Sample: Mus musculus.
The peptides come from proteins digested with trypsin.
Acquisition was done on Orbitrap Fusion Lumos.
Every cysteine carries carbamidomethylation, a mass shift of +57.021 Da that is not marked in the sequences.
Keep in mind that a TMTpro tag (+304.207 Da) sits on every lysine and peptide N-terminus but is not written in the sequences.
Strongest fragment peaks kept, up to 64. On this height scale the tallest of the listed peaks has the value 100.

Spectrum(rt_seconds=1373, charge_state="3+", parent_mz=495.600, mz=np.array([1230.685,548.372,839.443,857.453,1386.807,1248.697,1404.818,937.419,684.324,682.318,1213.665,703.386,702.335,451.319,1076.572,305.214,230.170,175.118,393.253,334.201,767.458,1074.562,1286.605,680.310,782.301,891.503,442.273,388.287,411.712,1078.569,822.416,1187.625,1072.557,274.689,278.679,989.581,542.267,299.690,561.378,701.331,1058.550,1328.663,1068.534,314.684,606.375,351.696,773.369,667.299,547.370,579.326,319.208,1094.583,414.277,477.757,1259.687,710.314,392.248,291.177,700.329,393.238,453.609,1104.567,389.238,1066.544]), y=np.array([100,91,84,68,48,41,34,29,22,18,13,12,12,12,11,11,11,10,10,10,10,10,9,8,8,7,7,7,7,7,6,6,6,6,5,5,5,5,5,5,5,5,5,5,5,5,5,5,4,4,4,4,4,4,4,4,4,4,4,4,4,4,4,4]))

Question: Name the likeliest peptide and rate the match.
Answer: HRS(+79.97)GDPK
How sure: very strong, 99%

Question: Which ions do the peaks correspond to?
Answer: 451.319 = y(1); 548.372 = y(2); 274.689 = y(2)^2; 442.273 = b(1); 299.690 = b(2)^2; 937.419 = b(5); 291.177 = b(2)-NH3^2; 334.201 = b(3)-H3PO4^2; 839.443 = b(5)-H3PO4; 414.277 = a(1); 305.214 = cleaved tag

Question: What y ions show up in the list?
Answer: y1 and y2.

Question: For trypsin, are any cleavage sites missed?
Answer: The peptide has 1, after R2.

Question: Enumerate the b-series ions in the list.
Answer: b1, b2 and b5.

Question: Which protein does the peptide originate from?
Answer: Ankyrin repeat domain-containing protein 11 (Ankrd11, E9Q4F7), residues 1603 to 1609.